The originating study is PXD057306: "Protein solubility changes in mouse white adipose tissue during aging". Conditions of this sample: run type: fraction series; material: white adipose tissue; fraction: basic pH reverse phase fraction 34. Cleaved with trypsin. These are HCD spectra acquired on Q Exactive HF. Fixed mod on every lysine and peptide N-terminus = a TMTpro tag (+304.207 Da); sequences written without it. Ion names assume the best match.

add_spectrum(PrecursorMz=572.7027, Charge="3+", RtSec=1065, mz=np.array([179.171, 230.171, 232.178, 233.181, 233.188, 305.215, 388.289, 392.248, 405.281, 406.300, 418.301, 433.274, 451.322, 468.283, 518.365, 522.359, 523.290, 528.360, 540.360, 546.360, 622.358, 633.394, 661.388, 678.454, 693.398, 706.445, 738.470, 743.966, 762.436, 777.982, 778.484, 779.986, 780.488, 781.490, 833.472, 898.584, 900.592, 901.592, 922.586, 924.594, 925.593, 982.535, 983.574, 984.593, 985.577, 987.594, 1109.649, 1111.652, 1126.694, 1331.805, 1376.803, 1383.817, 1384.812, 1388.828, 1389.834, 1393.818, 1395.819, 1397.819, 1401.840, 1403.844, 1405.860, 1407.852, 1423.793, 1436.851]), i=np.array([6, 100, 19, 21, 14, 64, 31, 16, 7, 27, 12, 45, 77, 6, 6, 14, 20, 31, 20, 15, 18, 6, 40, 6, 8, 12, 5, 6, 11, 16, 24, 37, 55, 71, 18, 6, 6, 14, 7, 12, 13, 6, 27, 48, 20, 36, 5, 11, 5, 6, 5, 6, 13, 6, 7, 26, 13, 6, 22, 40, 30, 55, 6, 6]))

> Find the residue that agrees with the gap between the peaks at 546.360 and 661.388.
Difference 115.028, in line with aspartate (D) (residue mass 115.027).

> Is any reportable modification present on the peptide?
Modifications to report: none.

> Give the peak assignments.
451.322 y1 | 528.360 y4(2+) | 433.274 b1 | 546.360 b2 | 661.388 b3 | 762.436 b4 | 833.472 b5 | 633.394 b6(2+) | 405.281 a1 | 518.365 a2 | 305.215 whole tag

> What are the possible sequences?
QLDTAKK, 98%